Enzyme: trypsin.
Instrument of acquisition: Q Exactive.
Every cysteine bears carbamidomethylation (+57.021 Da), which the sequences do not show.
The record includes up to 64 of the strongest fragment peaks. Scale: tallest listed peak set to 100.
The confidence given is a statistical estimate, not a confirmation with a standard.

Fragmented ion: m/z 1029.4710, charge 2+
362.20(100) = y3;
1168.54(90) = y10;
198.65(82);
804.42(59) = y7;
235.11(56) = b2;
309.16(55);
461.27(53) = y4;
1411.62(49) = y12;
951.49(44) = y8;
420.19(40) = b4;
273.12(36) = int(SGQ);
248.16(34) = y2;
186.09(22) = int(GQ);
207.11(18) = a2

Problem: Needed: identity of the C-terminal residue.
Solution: Lysine, symbol K.

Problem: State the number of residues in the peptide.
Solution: It contains 18 residues.

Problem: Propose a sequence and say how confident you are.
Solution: FSGQLNNEGCFSQQVNTK (confidence 99%)